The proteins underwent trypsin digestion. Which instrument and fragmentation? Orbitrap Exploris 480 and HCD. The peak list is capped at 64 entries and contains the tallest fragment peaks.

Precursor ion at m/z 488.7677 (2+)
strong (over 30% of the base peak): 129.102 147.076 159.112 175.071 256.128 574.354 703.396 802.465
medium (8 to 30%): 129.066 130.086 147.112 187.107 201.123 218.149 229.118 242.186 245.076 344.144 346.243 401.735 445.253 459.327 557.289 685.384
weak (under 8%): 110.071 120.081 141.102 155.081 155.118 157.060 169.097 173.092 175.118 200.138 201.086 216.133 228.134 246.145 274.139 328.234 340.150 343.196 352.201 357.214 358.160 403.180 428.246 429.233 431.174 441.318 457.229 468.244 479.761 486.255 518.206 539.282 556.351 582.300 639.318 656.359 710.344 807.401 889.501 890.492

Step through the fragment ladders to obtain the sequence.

The uncharged mass of the precursor at m/z 488.7677 (2+) is 975.521 Da.

Reading from the C-terminal end, the y series starts at water plus a proton (19.018):
y1 147.112: +128.094 = K
y2 218.149: +71.037 = A
y3 346.243: +128.094 = K
y4 459.327: +113.084 = L/I
y5 574.354: +115.027 = D
y6 703.396: +129.042 = E
y7 802.465: +99.069 = V
y8 889.501: +87.036 = S
Between the last y ion and the whole peptide (MH+): 87.03 = S

b-ion series, N-terminus onward, starting at 1.007 (a proton):
b2 175.071: +174.064 = a gap that fits A + C, or S + S (order open)
b3 274.139: +99.068 = V
b4 403.180: +129.041 = E
b5 518.206: +115.026 = D

The sequence assigned to this spectrum is SSVEDIKAK, and its computed mass is 975.524 Da. These steps cannot tell L from I.

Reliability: 99%
Annotation:
703.396	y6
129.102	y1-18
147.076	a2
574.354	y5
175.071	b2
802.465	y7
256.128	b3-18
159.112	internal SV-28
459.327	y4
346.243	y3
218.149	y2
685.384	y6-18
201.123	y2-17
147.112	y1
344.144	internal VED
229.118	internal VE
401.735	y7(2+)
187.107	internal SV
130.086	y1-17
245.076	internal ED
445.253	y8(2+)
242.186	internal IK
358.160	internal EDI
889.501	y8
428.246	internal DIKA
169.097	internal SV-18
157.060	b2-18
343.196	y6-18(2+)
328.234	y3-18
486.255	internal EDIK
274.139	b3
200.138	y2-18
518.206	b5
352.201	y6(2+)
457.229	internal VEDI
479.761	parent-18(2+)
431.174	internal SVED
246.145	a3
340.150	internal EDI-18
403.180	b4
357.214	internal DIK
441.318	y4-18